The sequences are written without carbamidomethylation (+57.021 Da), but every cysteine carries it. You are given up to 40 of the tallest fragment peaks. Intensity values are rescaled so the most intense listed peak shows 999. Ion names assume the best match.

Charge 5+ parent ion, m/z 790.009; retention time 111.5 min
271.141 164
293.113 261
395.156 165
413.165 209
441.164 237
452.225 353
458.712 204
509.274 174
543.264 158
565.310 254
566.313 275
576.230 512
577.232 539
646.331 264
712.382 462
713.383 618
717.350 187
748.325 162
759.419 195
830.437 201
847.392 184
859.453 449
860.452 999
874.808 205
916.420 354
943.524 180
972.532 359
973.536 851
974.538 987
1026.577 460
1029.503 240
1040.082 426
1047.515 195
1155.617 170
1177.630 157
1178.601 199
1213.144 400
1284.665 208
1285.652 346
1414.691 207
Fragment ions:
509.274	y4+
543.264	int. PVASGM
646.331	y5+
748.325	b6+
759.419	y6+
847.392	b7+
916.420	b8-H2O+
1026.577	y9+
1029.503	b9-H2O+
1040.082	y17++
1047.515	b9+
1155.617	y10+
1177.630	y20++
1213.144	y21++
ID: VYNQDQVSIMFPVASGMPFIFKYKEPAVIHFQSK
Assignment confidence: probable, 90%
Modifications: none; Elemental formula: C186H277N43O48S2; Bonds covered: 11 of 33; Order taken from the database: V1-Q6, S8-I9, M10-V13, S15-M17, P18-K24, P26-V28, F31-K34

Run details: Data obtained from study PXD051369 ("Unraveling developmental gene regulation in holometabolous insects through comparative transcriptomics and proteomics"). The sample was sourced from Bombyx mori. Conditions of this sample: material: whole animal; time: egg, freshly laid (white); stage: egg. Peptides were generated by digestion with trypsin. Note that the data were acquired on Orbitrap Exploris 480 with HCD fragmentation.